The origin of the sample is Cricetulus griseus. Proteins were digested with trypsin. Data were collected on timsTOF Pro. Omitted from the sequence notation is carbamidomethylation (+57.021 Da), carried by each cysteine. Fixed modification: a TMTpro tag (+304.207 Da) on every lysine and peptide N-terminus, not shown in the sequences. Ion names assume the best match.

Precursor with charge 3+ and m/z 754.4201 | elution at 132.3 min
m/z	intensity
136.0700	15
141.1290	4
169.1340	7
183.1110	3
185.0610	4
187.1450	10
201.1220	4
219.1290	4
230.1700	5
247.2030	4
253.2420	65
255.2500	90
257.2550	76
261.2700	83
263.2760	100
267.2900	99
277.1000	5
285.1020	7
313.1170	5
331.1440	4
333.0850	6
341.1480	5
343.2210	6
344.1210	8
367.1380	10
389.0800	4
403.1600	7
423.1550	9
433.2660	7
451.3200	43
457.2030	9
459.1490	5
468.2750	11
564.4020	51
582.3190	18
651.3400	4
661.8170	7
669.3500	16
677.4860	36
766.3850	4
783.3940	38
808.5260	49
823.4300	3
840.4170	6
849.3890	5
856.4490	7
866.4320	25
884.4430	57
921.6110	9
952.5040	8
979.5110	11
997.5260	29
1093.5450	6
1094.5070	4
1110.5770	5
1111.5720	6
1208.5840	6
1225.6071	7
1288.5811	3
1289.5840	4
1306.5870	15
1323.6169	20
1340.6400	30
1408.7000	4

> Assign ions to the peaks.
- y1 +K, 451.3200
- y2 +I, 564.4020
- y3 +L, 677.4860
- y4 +M, 808.5260
- y5 +I, 921.6110
- b1 +Y, 468.2750
- b2 +N, 582.3190
- b3 +S, 669.3500
- b4 +N, 783.3940
- b5 +T, 884.4430
- b6 +L, 997.5260
- b7 +N, 1111.5720
- b8 +N, 1225.6071
- b9 +D, 1340.6400
- b3-H2O, 651.3400
- b5-H2O, 866.4320
- b6-H2O, 979.5110
- b8-NH3, 1208.5840
- b9-NH3, 1323.6169
- a5, 856.4490
- int. NND, 344.1210
- int. LNND, 457.2030

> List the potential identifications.
YNSNTLNNDIMLIK
Confidence: 0.99

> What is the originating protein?
Serine protease 1 (PRSS1, P00760, Bos taurus), residues 99 to 112.

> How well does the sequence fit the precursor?
We calculate m/z 754.4200, so the error is +0.1 ppm.

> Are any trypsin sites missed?
It has none.